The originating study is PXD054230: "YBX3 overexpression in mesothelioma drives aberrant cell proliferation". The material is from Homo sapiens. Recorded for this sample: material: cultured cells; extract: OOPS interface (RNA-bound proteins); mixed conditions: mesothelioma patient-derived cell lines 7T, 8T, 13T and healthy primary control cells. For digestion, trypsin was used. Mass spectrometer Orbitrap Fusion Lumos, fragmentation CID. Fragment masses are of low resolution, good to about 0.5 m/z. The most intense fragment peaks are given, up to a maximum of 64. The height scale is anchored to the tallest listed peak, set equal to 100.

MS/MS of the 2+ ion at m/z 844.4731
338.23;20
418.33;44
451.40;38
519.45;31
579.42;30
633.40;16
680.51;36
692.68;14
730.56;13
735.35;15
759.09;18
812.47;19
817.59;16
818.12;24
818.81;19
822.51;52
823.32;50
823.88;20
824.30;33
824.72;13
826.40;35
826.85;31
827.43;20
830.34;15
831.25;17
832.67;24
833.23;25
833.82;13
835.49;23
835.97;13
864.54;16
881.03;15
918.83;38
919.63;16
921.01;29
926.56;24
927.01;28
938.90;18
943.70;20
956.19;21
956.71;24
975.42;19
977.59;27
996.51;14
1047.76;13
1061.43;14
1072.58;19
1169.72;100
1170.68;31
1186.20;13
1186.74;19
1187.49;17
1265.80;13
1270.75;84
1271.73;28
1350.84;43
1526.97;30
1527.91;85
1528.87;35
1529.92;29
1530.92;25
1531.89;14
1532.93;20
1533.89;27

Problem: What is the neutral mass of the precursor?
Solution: 1686.932 Da [(m/z − 1.00728) × 2].

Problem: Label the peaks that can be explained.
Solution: 338.23 y2, 1072.58 y8, 1169.72 y9, 1270.75 y10, 418.33 b1, 519.45 b2, 943.70 b6, 1350.84 b9, 835.49 precursor-18^2+, 1170.68 y9 iso1, 1271.73 y10 iso1

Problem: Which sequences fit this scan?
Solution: [TMTpro]-LTPITIFMEYR
Chance of being right: 0.98

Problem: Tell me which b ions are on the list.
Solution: b1, b2, b6 and b9.